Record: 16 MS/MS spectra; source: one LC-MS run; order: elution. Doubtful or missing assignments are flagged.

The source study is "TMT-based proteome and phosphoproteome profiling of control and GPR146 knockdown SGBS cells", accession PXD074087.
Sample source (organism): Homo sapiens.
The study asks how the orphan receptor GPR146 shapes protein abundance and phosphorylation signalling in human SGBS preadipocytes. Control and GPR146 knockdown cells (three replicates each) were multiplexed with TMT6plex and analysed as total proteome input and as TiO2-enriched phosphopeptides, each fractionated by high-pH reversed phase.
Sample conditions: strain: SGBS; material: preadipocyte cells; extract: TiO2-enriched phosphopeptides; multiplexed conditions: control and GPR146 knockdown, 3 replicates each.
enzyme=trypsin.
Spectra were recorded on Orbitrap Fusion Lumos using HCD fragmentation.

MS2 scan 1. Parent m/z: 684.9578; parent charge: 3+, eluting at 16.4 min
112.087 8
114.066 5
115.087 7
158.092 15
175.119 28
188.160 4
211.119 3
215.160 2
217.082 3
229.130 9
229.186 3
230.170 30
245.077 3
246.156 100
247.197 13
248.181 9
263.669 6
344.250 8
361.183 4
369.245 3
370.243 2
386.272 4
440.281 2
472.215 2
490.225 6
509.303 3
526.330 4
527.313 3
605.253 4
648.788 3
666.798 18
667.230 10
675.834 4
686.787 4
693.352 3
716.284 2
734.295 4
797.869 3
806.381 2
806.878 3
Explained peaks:
175.119	y_1
246.156	y_2
361.183	y_3
490.225	y_4
605.253	y_5
734.295	y_6
386.272	b_1
158.092	y_1-NH3
229.130	y_2-NH3
472.215	y_4-H2O
716.284	y_6-H2O
440.281	b_2-NH3
526.330	b_3-H3PO4
263.669	b_3-H3PO4++
217.082	internal-SE
245.077	internal-ED
112.087	imm. R-NH3
230.170	whole tag
Matches:
1) [TMT6plex]-RAS[Phospho]VRGS[Phospho]SEEDEDAR: 45%
2) [TMT6plex]-RAS[Phospho]VRGSS[Phospho]EEDEDAR: 45%
3) [TMT6plex]-RASVRGS[Phospho]S[Phospho]EEDEDAR: 10%

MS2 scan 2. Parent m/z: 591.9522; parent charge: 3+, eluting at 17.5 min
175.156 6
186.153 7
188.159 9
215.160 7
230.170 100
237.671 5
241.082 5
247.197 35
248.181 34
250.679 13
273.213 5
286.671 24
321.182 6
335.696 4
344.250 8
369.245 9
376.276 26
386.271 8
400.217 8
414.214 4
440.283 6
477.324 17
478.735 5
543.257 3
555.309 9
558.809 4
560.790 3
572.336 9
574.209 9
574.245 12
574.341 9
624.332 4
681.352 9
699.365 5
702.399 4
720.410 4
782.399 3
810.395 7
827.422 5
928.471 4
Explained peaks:
376.276	y_1
477.324	y_2
720.410	y_4
386.271	b_1
572.336	b_3
286.671	b_3++
574.341	y_3-NH3
702.399	y_4-H2O
440.283	b_2-NH3
555.309	b_3-NH3
321.182	b_4-H3PO4++
827.422	b_6-H3PO4
414.214	b_6-H3PO4++
478.735	b_7-H3PO4++
543.257	b_8-H3PO4++
230.170	whole tag
Matches:
1) [TMT6plex]-RADS[Phospho]GEEENTK[TMT6plex]: 99%
Calculated monoisotopic mass: 1772.8348 Da

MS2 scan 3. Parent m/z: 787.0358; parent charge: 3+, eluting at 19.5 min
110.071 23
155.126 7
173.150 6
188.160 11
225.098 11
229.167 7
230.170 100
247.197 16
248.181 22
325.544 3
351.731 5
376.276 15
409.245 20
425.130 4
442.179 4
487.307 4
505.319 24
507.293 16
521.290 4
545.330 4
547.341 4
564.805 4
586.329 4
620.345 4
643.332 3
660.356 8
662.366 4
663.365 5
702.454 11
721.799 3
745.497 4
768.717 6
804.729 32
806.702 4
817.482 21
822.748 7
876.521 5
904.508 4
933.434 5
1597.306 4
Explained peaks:
376.276	y_1
505.319	y_2
620.345	y_3
702.454	b_2
351.731	b_2++
817.482	b_3
409.245	b_3++
904.508	b_4
521.290	b_5++
564.805	b_6++
487.307	y_2-H2O
933.434	y_6-H3PO4
876.521	a_4
110.071	imm. H
230.170	whole tag
Matches:
1) [TMT6plex]-K[TMT6plex]DDSHSAEDS[Phospho]EDEK[TMT6plex]: 99%
Calculated monoisotopic mass: 2358.0833 Da
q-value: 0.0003

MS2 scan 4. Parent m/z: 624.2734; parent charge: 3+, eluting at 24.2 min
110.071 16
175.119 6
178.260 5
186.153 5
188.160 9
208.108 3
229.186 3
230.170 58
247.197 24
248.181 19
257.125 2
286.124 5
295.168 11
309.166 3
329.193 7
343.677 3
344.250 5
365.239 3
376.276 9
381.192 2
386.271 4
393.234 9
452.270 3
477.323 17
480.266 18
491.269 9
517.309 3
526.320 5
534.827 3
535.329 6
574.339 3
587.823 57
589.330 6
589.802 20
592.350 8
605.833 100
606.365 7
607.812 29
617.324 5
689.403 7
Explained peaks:
376.276	y_1
477.323	y_2
592.350	y_3
689.403	y_4
393.234	b_1
480.266	b_2
617.324	b_3
309.166	b_3++
574.339	y_3-H2O
343.677	b_4-H3PO4++
365.239	a_1
452.270	a_2
589.330	a_3
110.071	imm. H
230.170	whole tag
Matches:
1) [TMT6plex]-YSHS[Phospho]GSSS[Phospho]PDTK[TMT6plex]: 25%
2) [TMT6plex]-YSHSGSS[Phospho]S[Phospho]PDTK[TMT6plex]: 25%
3) [TMT6plex]-YSHSGS[Phospho]SS[Phospho]PDTK[TMT6plex]: 20%
4) [TMT6plex]-YSHS[Phospho]GSS[Phospho]SPDTK[TMT6plex]: 10%

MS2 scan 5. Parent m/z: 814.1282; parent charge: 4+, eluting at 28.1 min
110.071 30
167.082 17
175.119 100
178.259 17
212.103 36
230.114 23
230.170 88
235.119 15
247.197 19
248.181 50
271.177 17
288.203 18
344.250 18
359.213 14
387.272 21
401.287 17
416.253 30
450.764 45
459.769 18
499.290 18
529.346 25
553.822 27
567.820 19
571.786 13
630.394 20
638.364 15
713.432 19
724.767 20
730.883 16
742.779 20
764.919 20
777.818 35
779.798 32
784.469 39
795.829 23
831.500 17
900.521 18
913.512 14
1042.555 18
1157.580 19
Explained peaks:
175.119	y_1
288.203	y_2
401.287	y_3
529.346	y_4
630.394	y_5
359.213	b_1
831.500	b_3
416.253	b_3++
271.177	y_2-NH3
713.432	y_6-CH4SO
784.469	y_7-CH4SO
913.512	y_8-CH4SO
1042.555	y_9-CH4SO
1157.580	y_10-CH4SO
900.521	b_4-H3PO4
450.764	b_4-H3PO4++
499.290	b_5-H3PO4++
567.820	b_6-H3PO4++
110.071	imm. H
230.170	whole tag
Matches:
1) [TMT6plex]-EK[TMT6plex]DS[Phospho]PHM[Oxidation]QDPNQADEEAM[Oxidation]TQIIR: 90%
Calculated monoisotopic mass: 3252.4834 Da
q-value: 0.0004

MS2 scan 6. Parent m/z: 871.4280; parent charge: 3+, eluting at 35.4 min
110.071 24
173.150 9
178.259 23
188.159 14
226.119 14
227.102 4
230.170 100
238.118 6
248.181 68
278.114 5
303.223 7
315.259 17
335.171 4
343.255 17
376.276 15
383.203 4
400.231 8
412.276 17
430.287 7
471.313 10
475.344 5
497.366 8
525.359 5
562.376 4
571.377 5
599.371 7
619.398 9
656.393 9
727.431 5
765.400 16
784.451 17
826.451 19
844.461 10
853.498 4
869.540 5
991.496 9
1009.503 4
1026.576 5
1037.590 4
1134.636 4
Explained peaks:
400.231	y_3
343.255	b_1
471.313	b_2
599.371	b_3
656.393	b_4
727.431	b_5
784.451	b_6
1026.576	b_8
383.203	y_3-NH3
765.400	y_8-H3PO4
991.496	y_10-H3PO4
315.259	a_1
571.377	a_3
226.119	internal-PGA
230.170	whole tag
Matches:
1) [TMT6plex]-LQQGAGLESPQGQPEPGAAS[Phospho]PQR: 85%
Calculated monoisotopic mass: 2611.2594 Da

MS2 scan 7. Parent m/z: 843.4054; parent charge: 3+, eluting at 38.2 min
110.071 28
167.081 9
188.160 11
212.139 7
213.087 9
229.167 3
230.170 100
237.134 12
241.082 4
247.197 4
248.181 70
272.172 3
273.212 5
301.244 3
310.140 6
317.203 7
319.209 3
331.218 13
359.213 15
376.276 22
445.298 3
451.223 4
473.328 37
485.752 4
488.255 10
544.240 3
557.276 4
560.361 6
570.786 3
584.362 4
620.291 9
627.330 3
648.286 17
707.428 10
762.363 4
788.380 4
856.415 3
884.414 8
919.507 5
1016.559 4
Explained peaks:
376.276	y_1
473.328	y_2
560.361	y_3
707.428	y_4
919.507	y_6
1016.559	y_7
359.213	b_1
488.255	b_2
648.286	b_3
451.223	b_5++
272.172	y_3-NH3++
884.414	b_5-NH3
331.218	a_1
620.291	a_3
310.140	internal-PPD
544.240	internal-PPDFS
230.170	whole tag
Matches:
1) [TMT6plex]-EEC[Carbamidomethyl]PRPM[Oxidation]SIS[Phospho]PPDFSPK[TMT6plex]: 80%
2) [TMT6plex]-EEC[Carbamidomethyl]PRPM[Oxidation]S[Phospho]ISPPDFSPK[TMT6plex]: 15%

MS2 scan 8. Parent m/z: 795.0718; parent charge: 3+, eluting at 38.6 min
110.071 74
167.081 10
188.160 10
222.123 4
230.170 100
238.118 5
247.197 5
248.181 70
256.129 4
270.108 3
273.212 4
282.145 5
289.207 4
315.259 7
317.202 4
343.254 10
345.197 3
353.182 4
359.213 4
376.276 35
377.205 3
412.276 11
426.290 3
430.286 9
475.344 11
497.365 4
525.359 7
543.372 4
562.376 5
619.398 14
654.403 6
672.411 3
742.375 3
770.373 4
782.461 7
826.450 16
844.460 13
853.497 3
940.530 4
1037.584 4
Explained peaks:
376.276	y_1
475.344	y_2
562.376	y_3
619.398	y_4
782.461	y_5
853.497	y_6
940.530	y_7
1037.584	y_8
770.373	y_12++
343.254	b_1
430.286	b_2
543.372	b_3
672.411	b_4
844.460	b_6
412.276	b_2-H2O
525.359	b_3-H2O
654.403	b_4-H2O
826.450	b_6-H2O
315.259	a_1
238.118	internal-PSA-H2O
256.129	internal-PSA
282.145	internal-PPS
353.182	internal-PPSA
110.071	imm. H
230.170	whole tag
Matches:
1) [TMT6plex]-LSLEGDHST[Phospho]PPSAYGSVK[TMT6plex]: 60%
2) [TMT6plex]-LSLEGDHS[Phospho]TPPSAYGSVK[TMT6plex]: 35%

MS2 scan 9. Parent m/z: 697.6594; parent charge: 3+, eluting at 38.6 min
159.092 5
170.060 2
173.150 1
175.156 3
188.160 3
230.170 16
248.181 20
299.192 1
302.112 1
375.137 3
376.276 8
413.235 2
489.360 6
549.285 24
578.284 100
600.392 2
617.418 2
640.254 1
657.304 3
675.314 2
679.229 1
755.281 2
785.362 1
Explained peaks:
376.276	y_1
489.360	y_2
617.418	y_3
640.254	b_3
755.281	b_4
600.392	y_3-NH3
413.235	b_2-H3PO4
657.304	b_4-H3PO4
785.362	b_5-H3PO4
159.092	imm. W
230.170	whole tag
Matches:
1) [TMT6plex]-S[Phospho]NEDQSM[Oxidation]GNWQIK[TMT6plex]: 98%
Calculated monoisotopic mass: 2089.9546 Da
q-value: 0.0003

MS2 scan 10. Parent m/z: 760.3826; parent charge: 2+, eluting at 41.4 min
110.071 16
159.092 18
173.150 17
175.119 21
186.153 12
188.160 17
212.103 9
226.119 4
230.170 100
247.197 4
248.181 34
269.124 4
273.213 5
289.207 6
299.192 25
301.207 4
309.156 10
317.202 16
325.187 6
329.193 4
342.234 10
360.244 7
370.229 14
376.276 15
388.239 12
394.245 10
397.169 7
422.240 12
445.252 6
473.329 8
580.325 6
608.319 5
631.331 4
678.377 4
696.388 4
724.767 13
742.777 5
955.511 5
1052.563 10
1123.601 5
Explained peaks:
175.119	y_1
445.252	y_4
631.331	y_5
955.511	y_8
1052.563	y_9
1123.601	y_10
397.169	b_1
370.229	b_2-H3PO4
678.377	b_5-H3PO4
159.092	imm. W
230.170	whole tag
Matches:
1) [TMT6plex]-S[Phospho]APPNLWAAQR: 99%
Calculated monoisotopic mass: 1518.7547 Da
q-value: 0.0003

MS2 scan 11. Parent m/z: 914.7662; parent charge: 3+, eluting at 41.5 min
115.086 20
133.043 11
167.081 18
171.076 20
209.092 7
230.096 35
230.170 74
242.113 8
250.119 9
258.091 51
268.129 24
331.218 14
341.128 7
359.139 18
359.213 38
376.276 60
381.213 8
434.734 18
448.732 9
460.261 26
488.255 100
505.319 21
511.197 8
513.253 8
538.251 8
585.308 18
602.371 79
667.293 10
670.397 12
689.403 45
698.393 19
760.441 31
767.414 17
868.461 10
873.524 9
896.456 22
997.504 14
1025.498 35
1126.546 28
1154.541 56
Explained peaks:
376.276	y_1
505.319	y_2
602.371	y_3
689.403	y_4
760.441	y_5
873.524	y_6
359.213	b_1
488.255	b_2
585.308	b_3
698.393	b_4
767.414	b_5-H3PO4
896.456	b_6-H3PO4
1025.498	b_7-H3PO4
1154.541	b_8-H3PO4
331.218	a_1
460.261	a_2
670.397	a_4
230.096	internal-PC[Carbamidomethyl]-CO
258.091	internal-PC[Carbamidomethyl]
341.128	internal-PC[Carbamidomethyl]T-H2O
359.139	internal-PC[Carbamidomethyl]T
133.043	imm. C(cam)
230.170	whole tag
Matches:
1) [TMT6plex]-EEPLS[Phospho]EEEPC[Carbamidomethyl]TSTAIASPEK[TMT6plex]: 99%
Calculated monoisotopic mass: 2741.2760 Da

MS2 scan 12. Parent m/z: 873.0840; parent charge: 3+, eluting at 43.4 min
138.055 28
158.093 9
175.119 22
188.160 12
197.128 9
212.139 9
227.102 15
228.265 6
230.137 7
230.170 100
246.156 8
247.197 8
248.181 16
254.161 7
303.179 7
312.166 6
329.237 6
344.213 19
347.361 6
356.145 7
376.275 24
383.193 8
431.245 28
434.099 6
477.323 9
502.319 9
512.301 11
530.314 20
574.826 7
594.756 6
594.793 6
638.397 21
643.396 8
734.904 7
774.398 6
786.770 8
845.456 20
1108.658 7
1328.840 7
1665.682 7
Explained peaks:
175.119	y_1
246.156	y_2
303.179	y_5++
344.213	b_1
431.245	b_2
530.314	b_3
643.396	b_4
845.456	b_6
158.093	y_1-NH3
638.397	y_6-CH4SO
512.301	b_3-H2O
502.319	a_3
383.193	internal-DPGL
230.170	whole tag
Matches:
1) [TMT6plex]-NSVLSDPGLDS[Phospho]PRTS[Phospho]PVIM[Oxidation]AR: 60%
2) [TMT6plex]-NSVLSDPGLDS[Phospho]PRT[Phospho]SPVIM[Oxidation]AR: 15%
3) [TMT6plex]-NSVLSDPGLDSPRT[Phospho]S[Phospho]PVIM[Oxidation]AR: 10%

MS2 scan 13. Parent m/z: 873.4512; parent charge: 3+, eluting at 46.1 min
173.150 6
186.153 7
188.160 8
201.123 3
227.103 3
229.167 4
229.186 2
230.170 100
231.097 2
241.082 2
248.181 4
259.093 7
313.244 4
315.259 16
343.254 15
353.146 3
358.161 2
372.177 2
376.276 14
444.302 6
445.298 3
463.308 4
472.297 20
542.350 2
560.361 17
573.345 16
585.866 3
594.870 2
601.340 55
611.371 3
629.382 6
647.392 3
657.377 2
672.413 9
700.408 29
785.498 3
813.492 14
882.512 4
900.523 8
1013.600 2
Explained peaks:
376.276	y_1
463.308	y_2
560.361	y_3
343.254	b_1
472.297	b_2
601.340	b_3
700.408	b_4
813.492	b_5
900.523	b_6
445.298	y_2-H2O
542.350	y_3-H2O
629.382	y_4-H3PO4
585.866	y_7-H3PO4++
882.512	b_6-H2O
315.259	a_1
444.302	a_2
573.345	a_3
672.413	a_4
785.498	a_5
201.123	internal-LS
227.103	internal-PE
231.097	internal-EE-CO
241.082	internal-EE-H2O
259.093	internal-EE
358.161	internal-EEV
230.170	whole tag
Matches:
1) [TMT6plex]-IEEVLSPEGS[Phospho]PSK[TMT6plex]S[Phospho]PSK[TMT6plex]: 50%
2) [TMT6plex]-IEEVLSPEGS[Phospho]PS[Phospho]K[TMT6plex]SPSK[TMT6plex]: 35%
3) [TMT6plex]-IEEVLS[Phospho]PEGS[Phospho]PSK[TMT6plex]SPSK[TMT6plex]: 5%

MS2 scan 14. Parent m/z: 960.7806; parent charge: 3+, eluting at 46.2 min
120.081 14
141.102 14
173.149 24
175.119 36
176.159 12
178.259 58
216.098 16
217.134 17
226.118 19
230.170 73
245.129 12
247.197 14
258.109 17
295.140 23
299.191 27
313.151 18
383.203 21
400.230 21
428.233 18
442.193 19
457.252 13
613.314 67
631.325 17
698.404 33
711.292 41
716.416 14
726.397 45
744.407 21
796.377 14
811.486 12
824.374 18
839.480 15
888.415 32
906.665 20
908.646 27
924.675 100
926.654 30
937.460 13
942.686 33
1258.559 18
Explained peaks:
175.119	y_1
400.230	y_3
888.415	y_8
1258.559	y_12
711.292	b_4
824.374	b_5
937.460	b_6
383.203	y_3-NH3
428.233	b_2-H3PO4
613.314	b_4-H3PO4
726.397	b_5-H3PO4
839.480	b_6-H3PO4
796.377	a_5
295.140	internal-PSQ-H2O
313.151	internal-PSQ
442.193	internal-PSQE
120.081	imm. F
230.170	whole tag
Matches:
1) [TMT6plex]-S[Phospho]EANLIPSQEPFPASDNSGETPQR: 90%
Calculated monoisotopic mass: 2879.3178 Da
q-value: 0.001

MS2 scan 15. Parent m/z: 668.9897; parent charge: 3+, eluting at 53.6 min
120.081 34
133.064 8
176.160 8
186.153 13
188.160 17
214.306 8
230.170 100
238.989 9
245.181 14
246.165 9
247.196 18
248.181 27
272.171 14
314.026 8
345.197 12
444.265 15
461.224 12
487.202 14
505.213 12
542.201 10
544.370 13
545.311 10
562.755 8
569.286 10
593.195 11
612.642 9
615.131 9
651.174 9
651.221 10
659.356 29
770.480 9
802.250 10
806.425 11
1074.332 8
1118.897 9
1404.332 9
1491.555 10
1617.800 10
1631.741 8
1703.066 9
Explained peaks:
272.171	y_2
345.197	b_1
444.265	b_2
545.311	b_3
659.356	b_4
806.425	b_5
569.286	y_5-H3PO4
120.081	imm. F
230.170	whole tag
Matches:
1) [TMT6plex]-DVTNFTVGGFAPMS[Phospho]PR: 90%
Calculated monoisotopic mass: 2003.9379 Da

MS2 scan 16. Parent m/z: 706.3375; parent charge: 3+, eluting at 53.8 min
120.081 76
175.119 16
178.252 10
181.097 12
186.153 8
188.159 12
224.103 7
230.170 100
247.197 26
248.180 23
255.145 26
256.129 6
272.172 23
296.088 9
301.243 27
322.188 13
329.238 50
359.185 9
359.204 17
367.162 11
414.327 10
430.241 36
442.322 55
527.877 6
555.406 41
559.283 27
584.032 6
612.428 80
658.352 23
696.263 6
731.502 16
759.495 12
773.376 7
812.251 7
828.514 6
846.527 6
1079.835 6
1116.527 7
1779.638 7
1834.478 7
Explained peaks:
175.119	y_1
272.172	y_2
359.204	y_3
430.241	y_4
559.283	y_5
658.352	y_6
773.376	y_7
329.238	b_1
442.322	b_2
555.406	b_3
612.428	b_4
759.495	b_5
846.527	b_6
255.145	y_2-NH3
828.514	b_6-H2O
301.243	a_1
414.327	a_2
731.502	a_5
256.129	internal-ASP
120.081	imm. F
230.170	whole tag
Matches:
1) [TMT6plex]-VLLGFSSDES[Phospho]DVEASPR: 75%
2) [TMT6plex]-VLLGFSS[Phospho]DESDVEASPR: 25%